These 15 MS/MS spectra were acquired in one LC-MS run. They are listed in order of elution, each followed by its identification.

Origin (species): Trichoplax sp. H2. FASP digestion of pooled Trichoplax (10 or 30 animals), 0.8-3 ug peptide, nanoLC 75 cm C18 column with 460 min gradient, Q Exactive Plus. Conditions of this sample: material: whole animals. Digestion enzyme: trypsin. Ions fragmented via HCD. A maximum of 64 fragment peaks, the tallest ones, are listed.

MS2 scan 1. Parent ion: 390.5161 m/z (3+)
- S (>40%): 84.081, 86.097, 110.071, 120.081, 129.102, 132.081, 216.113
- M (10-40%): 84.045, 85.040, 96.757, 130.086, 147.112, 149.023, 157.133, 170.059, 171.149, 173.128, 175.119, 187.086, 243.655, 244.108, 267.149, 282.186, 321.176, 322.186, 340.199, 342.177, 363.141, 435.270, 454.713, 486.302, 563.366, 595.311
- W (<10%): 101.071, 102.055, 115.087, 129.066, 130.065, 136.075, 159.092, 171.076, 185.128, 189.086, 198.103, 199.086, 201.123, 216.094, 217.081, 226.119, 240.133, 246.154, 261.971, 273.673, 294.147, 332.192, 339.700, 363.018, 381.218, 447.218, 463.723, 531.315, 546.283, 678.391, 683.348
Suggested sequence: GWENHVDGQK
Estimated confidence: very strong, 99%
Runners-up: none close
Error: +0.3 ppm
Backbone bonds with an ion: 6 of 9
Stretches of unproven order: G1-W2, E3-N4, G8-Q9
Peak identities: 147.112 is y1 | 332.192 is y3 | 447.218 is y4 | 546.283 is y5 | 683.348 is y6 | 342.177 is y6++ | 463.723 is y8++ | 244.108 is b2 | 129.102 is y1-H2O | 130.086 is y1-NH3 | 454.713 is y8-H2O++ | 216.113 is a2 | 84.045 is imm. E-H2O | 84.081 is imm. K-NH3 | 101.071 is imm. Q | 102.055 is imm. E | 110.071 is imm. H | 159.092 is imm. W

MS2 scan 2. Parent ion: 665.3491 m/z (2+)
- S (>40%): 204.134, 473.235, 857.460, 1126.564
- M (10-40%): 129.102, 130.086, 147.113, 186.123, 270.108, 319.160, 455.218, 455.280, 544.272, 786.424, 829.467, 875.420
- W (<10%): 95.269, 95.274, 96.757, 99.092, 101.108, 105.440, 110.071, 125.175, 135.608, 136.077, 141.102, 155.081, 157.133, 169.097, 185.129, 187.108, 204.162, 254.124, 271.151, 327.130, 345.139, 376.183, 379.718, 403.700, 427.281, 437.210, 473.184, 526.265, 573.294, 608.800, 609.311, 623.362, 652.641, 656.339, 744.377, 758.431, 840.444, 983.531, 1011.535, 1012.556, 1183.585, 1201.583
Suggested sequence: IANRPAYAPGDGK
Estimated confidence: very strong, 99%
Runners-up: none close
Error: -0.0 ppm
Backbone bonds with an ion: 9 of 12
Stretches of unproven order: I1-A2, N3-R4, P5-A6
Peak identities: 147.113 is y1 | 204.134 is y2 | 319.160 is y3 | 376.183 is y4 | 473.235 is y5 | 544.272 is y6 | 875.420 is y9 | 573.294 is y11++ | 185.129 is b2 | 623.362 is b6 | 786.424 is b7 | 857.460 is b8 | 1011.535 is b10 | 1126.564 is b11 | 1183.585 is b12 | 129.102 is y1-H2O | 130.086 is y1-NH3 | 186.123 is y2-H2O | 187.108 is y2-NH3 | 526.265 is y6-H2O | 157.133 is a2 | 758.431 is a7 | 829.467 is a8 | 656.339 is p-H2O++ | 141.102 is int. PA-CO | 155.081 is int. PG | 169.097 is int. PA | 270.108 is int. PGD | 271.151 is int. NR | 327.130 is int. PGDG | 101.108 is imm. K | 136.077 is imm. Y

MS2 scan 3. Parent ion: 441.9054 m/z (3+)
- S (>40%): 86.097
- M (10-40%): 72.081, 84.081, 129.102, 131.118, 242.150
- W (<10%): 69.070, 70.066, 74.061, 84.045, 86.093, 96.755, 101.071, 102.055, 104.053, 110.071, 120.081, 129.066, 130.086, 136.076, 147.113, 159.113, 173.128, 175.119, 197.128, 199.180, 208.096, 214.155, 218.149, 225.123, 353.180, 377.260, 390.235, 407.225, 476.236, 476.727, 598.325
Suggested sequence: IQLQNEAHTAAK
Estimated confidence: strong, 90%
Runners-up: none close
Error: +0.1 ppm
Backbone bonds with an ion: 5 of 11
Stretches of unproven order: I1-Q2, L3-E6, A7-H8, T9-A10
Peak identities: 147.113 is y1 | 74.061 is y1++ | 218.149 is y2 | 390.235 is y4 | 598.325 is y6 | 242.150 is b2 | 129.102 is y1-H2O | 130.086 is y1-NH3 | 476.236 is y9-H2O++ | 476.727 is y9-NH3++ | 225.123 is b2-NH3 | 214.155 is a2 | 84.045 is imm. E-H2O | 84.081 is imm. K-NH3 | 86.097 is imm. L/I | 101.071 is imm. Q | 102.055 is imm. E | 110.071 is imm. H

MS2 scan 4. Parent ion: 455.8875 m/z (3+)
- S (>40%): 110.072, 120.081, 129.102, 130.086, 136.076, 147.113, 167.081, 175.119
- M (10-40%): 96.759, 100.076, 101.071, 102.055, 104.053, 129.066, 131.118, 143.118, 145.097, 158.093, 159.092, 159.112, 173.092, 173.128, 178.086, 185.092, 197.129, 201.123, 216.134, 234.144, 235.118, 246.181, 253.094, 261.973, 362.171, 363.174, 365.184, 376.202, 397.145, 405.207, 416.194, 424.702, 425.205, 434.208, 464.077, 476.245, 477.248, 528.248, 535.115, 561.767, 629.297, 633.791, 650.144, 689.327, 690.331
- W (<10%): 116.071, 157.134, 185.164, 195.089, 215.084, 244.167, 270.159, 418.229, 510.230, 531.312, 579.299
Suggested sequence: VSGHDLQTYMSK
Estimated confidence: very strong, 99%
Runners-up: none close
Error: +0.9 ppm
Backbone bonds with an ion: 7 of 11
Stretches of unproven order: S2-G3, H4-Q7
Peak identities: 147.113 is y1 | 234.144 is y2 | 365.184 is y3 | 528.248 is y4 | 629.297 is y5 | 561.767 is y9++ | 633.791 is y11++ | 129.102 is y1-H2O | 130.086 is y1-NH3 | 363.174 is b4-H2O | 159.112 is a2 | 216.134 is a3 | 397.145 is int. SGHD | 101.071 is imm. Q | 104.053 is imm. M | 110.072 is imm. H | 136.076 is imm. Y

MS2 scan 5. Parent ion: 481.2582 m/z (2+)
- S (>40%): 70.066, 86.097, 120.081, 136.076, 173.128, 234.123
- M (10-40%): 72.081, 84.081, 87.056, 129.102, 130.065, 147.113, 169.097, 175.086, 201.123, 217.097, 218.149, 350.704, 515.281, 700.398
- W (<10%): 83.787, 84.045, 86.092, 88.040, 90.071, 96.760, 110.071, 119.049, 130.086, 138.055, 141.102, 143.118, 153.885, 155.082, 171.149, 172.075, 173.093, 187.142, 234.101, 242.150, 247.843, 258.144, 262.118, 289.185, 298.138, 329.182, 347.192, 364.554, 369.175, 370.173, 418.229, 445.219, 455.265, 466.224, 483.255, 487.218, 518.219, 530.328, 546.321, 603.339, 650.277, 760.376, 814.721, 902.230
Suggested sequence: NFPGSQLAK
Estimated confidence: very strong, 99%
Runners-up: none close
Error: -1.1 ppm
Backbone bonds with an ion: 5 of 8
Stretches of unproven order: N1-F2, S5-L7
Peak identities: 147.113 is y1 | 218.149 is y2 | 546.321 is y5 | 603.339 is y6 | 700.398 is y7 | 350.704 is y7++ | 262.118 is b2 | 129.102 is y1-H2O | 130.086 is y1-NH3 | 201.123 is y2-NH3 | 87.056 is a1 | 234.123 is a2 | 155.082 is int. PG | 242.150 is int. QL | 329.182 is int. SQL | 370.173 is int. PGSQ | 483.255 is int. PGSQL | 70.066 is imm. P | 84.045 is imm. Q-NH3 | 84.081 is imm. K-NH3 | 86.097 is imm. L/I | 120.081 is imm. F

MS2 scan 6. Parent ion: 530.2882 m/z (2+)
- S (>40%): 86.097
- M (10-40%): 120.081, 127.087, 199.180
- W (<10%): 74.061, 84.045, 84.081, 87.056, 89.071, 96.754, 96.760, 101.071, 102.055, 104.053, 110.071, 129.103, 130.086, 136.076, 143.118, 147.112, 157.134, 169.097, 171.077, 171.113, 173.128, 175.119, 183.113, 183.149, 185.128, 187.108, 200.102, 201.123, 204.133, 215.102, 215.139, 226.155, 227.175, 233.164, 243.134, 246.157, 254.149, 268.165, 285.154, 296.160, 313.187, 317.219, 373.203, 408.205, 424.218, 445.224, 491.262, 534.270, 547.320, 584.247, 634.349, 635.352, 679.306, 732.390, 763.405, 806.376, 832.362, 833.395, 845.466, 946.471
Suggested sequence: VDLSDVNAVK
Estimated confidence: strong, 90%
Runners-up: none close
Error: +1.0 ppm
Backbone bonds with an ion: 4 of 9
Stretches of unproven order: V1-D2, S4-N7, A8-V9
Peak identities: 147.112 is y1 | 317.219 is y3 | 732.390 is y7 | 845.466 is y8 | 215.102 is b2 | 129.103 is y1-H2O | 130.086 is y1-NH3 | 187.108 is a2 | 285.154 is int. VNA | 84.081 is imm. K-NH3 | 86.097 is imm. L/I | 87.056 is imm. N

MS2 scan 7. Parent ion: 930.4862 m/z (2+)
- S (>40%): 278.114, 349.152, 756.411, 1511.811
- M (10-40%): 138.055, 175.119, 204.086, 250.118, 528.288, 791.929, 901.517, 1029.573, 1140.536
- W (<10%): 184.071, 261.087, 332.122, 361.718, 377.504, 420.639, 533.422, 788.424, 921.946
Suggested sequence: NYAPASNLQLNEEIKR
Estimated confidence: strong, 90%
Runners-up: none close
Error: +2.2 ppm
Backbone bonds with an ion: 6 of 15
Stretches of unproven order: N1-Y2, P4-L8, N11-K15
Peak identities: 175.119 is y1 | 788.424 is y6 | 901.517 is y7 | 1029.573 is y8 | 1511.811 is y13 | 756.411 is y13++ | 791.929 is y14++ | 278.114 is b2 | 349.152 is b3 | 261.087 is b2-NH3 | 332.122 is b3-NH3 | 250.118 is a2

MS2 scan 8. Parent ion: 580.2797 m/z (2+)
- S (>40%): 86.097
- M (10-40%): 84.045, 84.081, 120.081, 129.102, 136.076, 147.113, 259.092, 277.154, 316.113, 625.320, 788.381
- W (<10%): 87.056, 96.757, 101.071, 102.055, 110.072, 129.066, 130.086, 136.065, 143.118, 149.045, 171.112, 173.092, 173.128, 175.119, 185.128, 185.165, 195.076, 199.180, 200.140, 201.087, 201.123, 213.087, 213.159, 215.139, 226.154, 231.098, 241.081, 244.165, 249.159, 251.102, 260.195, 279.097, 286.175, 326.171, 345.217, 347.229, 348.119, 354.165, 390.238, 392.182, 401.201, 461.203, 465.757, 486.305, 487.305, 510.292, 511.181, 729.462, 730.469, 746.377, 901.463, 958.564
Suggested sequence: EEIYDYSIK
Estimated confidence: very strong, 99%
Runners-up: none close
Error: +0.3 ppm
Backbone bonds with an ion: 7 of 8
Stretches of unproven order: none
Peak identities: 147.113 is y1 | 260.195 is y2 | 347.229 is y3 | 510.292 is y4 | 625.320 is y5 | 788.381 is y6 | 901.463 is y7 | 259.092 is b2 | 129.102 is y1-H2O | 130.086 is y1-NH3 | 241.081 is b2-H2O | 354.165 is b3-H2O | 102.055 is a1 | 231.098 is a2 | 173.128 is int. SI-CO | 201.123 is int. SI | 249.159 is int. IY-CO | 251.102 is int. YS | 277.154 is int. IY | 279.097 is int. YD | 392.182 is int. IYD | 84.045 is imm. E-H2O | 84.081 is imm. K-NH3 | 86.097 is imm. L/I | 136.076 is imm. Y

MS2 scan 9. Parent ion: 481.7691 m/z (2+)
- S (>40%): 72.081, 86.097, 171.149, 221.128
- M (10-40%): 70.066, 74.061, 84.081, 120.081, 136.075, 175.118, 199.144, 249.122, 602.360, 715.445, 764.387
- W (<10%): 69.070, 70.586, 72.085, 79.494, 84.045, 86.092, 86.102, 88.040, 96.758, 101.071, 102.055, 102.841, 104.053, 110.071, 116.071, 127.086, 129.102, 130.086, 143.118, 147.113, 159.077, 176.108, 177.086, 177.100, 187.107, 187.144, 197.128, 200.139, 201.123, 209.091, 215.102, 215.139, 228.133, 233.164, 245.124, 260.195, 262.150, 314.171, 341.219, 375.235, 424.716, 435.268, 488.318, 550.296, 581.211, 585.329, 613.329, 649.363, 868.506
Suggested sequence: VVDVDLFR
Estimated confidence: very strong, 99%
Runners-up: none close
Error: +0.4 ppm
Backbone bonds with an ion: 5 of 7
Stretches of unproven order: L6-F7
Peak identities: 175.118 is y1 | 435.268 is y3 | 550.296 is y4 | 649.363 is y5 | 764.387 is y6 | 199.144 is b2 | 314.171 is b3 | 171.149 is a2 | 187.107 is int. VD-CO | 215.102 is int. VD | 72.081 is imm. V | 86.097 is imm. L/I | 88.040 is imm. D | 120.081 is imm. F
Likely also present: TFINLISR, charge 2, m/z 482.28; its peaks: 249.122 is b2 | 262.150 is y2 | 375.235 is y3 | 488.318 is y4 | 602.360 is y5 | 715.445 is y6

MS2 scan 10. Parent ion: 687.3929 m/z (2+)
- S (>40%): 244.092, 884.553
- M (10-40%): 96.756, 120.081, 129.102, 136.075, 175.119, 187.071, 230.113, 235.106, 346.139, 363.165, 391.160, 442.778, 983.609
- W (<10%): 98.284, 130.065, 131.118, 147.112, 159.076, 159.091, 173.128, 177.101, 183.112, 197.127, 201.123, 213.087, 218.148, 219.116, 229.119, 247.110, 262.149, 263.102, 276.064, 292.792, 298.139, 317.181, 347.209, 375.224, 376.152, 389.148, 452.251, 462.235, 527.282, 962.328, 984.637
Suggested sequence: DAGFVPSISLVLR
Estimated confidence: strong, 90%
Runners-up: none close
Error: -0.1 ppm
Backbone bonds with an ion: 5 of 12
Stretches of unproven order: D1-A2, P6-L12
Peak identities: 175.119 is y1 | 884.553 is y8 | 442.778 is y8++ | 187.071 is b2 | 244.092 is b3 | 391.160 is b4 | 159.076 is a2 | 363.165 is a4 | 173.128 is int. SI-CO | 183.112 is int. SI-H2O | 197.127 is int. VP | 201.123 is int. SI | 120.081 is imm. F

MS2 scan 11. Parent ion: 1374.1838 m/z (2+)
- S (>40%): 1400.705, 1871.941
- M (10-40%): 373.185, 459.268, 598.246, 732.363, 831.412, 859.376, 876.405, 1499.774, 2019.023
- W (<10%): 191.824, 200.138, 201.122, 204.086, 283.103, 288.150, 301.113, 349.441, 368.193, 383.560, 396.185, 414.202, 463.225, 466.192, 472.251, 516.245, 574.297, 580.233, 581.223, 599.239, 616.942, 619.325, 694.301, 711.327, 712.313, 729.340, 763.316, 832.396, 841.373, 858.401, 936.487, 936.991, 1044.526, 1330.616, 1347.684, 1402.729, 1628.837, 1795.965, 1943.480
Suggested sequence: EGNLSDLFPFQVPGTTNVVSADNGIR
Estimated confidence: strong, 90%
Runners-up: none close
Error: -1.2 ppm
Backbone bonds with an ion: 10 of 25
Stretches of unproven order: E1-N3, S5-L7, P9-Q11, P13-T16, N17-V19, S20-A21, N23-R26
Peak identities: 459.268 is y4 | 574.297 is y5 | 732.363 is y7 | 1044.526 is y10 | 1400.705 is y14 | 1499.774 is y15 | 1871.941 is y18 | 936.487 is y18++ | 2019.023 is y19 | 301.113 is b3 | 414.202 is b4 | 729.340 is b7 | 876.405 is b8 | 283.103 is b3-H2O | 396.185 is b4-H2O | 598.246 is b6-H2O | 599.239 is b6-NH3 | 711.327 is b7-H2O | 712.313 is b7-NH3 | 858.401 is b8-H2O | 859.376 is b8-NH3 | 1330.616 is b12-NH3 | 201.122 is int. LS | 373.185 is int. PFQ | 472.251 is int. PFQV | 936.991 is y18++ 13C

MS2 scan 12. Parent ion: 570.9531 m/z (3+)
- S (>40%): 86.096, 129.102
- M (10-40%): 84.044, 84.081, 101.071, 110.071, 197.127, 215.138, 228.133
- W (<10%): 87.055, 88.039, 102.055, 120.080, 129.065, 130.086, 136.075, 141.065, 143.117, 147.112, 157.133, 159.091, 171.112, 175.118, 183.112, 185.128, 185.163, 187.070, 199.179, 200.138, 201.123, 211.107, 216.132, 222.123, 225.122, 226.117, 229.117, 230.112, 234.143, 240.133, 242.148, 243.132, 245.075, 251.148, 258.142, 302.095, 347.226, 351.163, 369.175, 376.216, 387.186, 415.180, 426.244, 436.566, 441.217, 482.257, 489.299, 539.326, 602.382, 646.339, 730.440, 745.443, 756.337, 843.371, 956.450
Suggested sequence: INLGEDLLSWEHER
Estimated confidence: strong, 90%
Runners-up: none close
Error: +0.1 ppm
Backbone bonds with an ion: 6 of 13
Stretches of unproven order: I1-N2, L3-L7, W10-E11, H12-E13
Peak identities: 175.118 is y1 | 441.217 is y3 | 756.337 is y5 | 843.371 is y6 | 956.450 is y7 | 228.133 is b2 | 211.107 is b2-NH3 | 200.138 is a2 | 302.095 is int. GED | 415.180 is int. LGED | 84.044 is imm. E-H2O | 86.096 is imm. L/I | 87.055 is imm. N | 88.039 is imm. D | 102.055 is imm. E | 110.071 is imm. H | 159.091 is imm. W

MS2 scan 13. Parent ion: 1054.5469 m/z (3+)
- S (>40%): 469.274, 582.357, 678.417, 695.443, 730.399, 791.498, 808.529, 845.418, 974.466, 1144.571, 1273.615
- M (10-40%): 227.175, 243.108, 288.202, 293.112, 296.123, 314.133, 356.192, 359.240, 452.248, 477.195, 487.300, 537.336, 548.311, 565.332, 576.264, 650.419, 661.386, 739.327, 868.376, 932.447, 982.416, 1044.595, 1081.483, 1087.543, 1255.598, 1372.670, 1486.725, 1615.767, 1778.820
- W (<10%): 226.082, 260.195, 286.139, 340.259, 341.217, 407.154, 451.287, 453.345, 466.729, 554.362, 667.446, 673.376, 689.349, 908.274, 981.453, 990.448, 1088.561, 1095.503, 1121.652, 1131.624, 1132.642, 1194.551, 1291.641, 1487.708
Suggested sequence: ILNQLLLPSEYVYENVEGIEDGWQAIR
Estimated confidence: very strong, 99%
Runners-up: none close
Error: +3.4 ppm
Backbone bonds with an ion: 21 of 26
Stretches of unproven order: P8-E10, Y11-V12, I26-R27
Peak identities: 288.202 is y2 | 359.240 is y3 | 487.300 is y4 | 673.376 is y5 | 730.399 is y6 | 845.418 is y7 | 974.466 is y8 | 1087.543 is y9 | 1144.571 is y10 | 1273.615 is y11 | 1372.670 is y12 | 1486.725 is y13 | 1615.767 is y14 | 1778.820 is y15 | 227.175 is b2 | 341.217 is b3 | 469.274 is b4 | 582.357 is b5 | 695.443 is b6 | 808.529 is b7 | 1121.652 is b10 | 1255.598 is y11-H2O | 452.248 is b4-NH3 | 565.332 is b5-NH3 | 678.417 is b6-NH3 | 791.498 is b7-NH3 | 554.362 is a5 | 667.446 is a6 | 243.108 is int. NQ | 286.139 is int. VEG | 293.112 is int. EY | 296.123 is int. PSE-H2O | 314.133 is int. PSE | 340.259 is int. LLL | 356.192 is int. LNQ | 407.154 is int. YEN | 477.195 is int. PSEY | 576.264 is int. PSEYV | 739.327 is int. PSEYVY

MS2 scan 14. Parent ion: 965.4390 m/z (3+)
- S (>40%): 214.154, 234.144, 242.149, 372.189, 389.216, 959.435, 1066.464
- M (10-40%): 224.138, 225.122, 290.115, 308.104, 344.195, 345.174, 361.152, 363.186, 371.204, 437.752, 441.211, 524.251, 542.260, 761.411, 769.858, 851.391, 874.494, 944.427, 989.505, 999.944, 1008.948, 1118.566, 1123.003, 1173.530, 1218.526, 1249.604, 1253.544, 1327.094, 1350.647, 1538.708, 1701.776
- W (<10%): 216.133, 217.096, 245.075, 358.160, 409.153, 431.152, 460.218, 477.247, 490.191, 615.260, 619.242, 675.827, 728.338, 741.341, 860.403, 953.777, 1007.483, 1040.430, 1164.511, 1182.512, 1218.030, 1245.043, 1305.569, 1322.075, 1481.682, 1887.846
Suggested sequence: QLFC(cam)TLDEWYGMTMEDIRELESK
Estimated confidence: very strong, 99%
Runners-up: none close
Error: -0.7 ppm
Backbone bonds with an ion: 17 of 22
Stretches of unproven order: Q1-L2, E15-D16, R18-L20, S22-K23
Peak identities: 234.144 is y2 | 363.186 is y3 | 761.411 is y6 | 874.494 is y7 | 437.752 is y7++ | 1118.566 is y9 | 1249.604 is y10 | 1350.647 is y11 | 675.827 is y11++ | 1481.682 is y12 | 741.341 is y12++ | 1538.708 is y13 | 769.858 is y13++ | 1701.776 is y14 | 851.391 is y14++ | 1887.846 is y15 | 944.427 is y15++ | 1008.948 is y16++ | 1066.464 is y17++ | 1123.003 is y18++ | 1173.530 is y19++ | 1253.544 is y20++ | 242.149 is b2 | 389.216 is b3 | 216.133 is y2-H2O | 345.174 is y3-H2O | 999.944 is y16-H2O++ | 1164.511 is y19-H2O++ | 1245.043 is y20-NH3++ | 224.138 is b2-H2O | 225.122 is b2-NH3 | 371.204 is b3-H2O | 372.189 is b3-NH3 | 1322.075 is b21-H2O++ | 214.154 is a2 | 959.435 is p-H2O+++ | 245.075 is int. DE | 290.115 is int. GMT | 308.104 is int. FC(cam) | 358.160 is int. LDE | 409.153 is int. FC(cam)T | 431.152 is int. DEW | 490.191 is int. C(cam)TLD

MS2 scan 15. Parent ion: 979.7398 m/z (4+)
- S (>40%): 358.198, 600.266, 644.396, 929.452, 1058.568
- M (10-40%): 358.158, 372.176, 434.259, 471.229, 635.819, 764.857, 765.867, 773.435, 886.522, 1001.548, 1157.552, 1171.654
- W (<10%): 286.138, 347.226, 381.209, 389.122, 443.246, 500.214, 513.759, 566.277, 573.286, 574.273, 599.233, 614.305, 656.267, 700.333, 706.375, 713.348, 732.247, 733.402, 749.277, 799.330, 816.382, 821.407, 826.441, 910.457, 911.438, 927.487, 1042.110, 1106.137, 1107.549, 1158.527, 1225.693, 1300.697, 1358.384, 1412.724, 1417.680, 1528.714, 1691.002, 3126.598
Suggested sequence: IGSNLEDSLPMLEELILTC(cam)NNMQELGDIEPLSTVK
Estimated confidence: strong, 90%
Runners-up: none close
Error: +2.5 ppm
Backbone bonds with an ion: 12 of 34
Stretches of unproven order: I1-L9, P10-M11, L12-E14, L15-Q23, P30-L31, T33-K35
Peak identities: 347.226 is y3 | 434.259 is y4 | 644.396 is y6 | 773.435 is y7 | 886.522 is y8 | 1001.548 is y9 | 1058.568 is y10 | 1171.654 is y11 | 1300.697 is y12 | 929.452 is b9 | 1157.552 is b11 | 1528.714 is b14 | 911.438 is b9-H2O | 286.138 is int. LGD | 358.158 is int. LED | 372.176 is int. LEE | 389.122 is int. C(cam)NN | 471.229 is int. PMLE | 600.266 is int. PMLEE | 713.348 is int. PMLEEL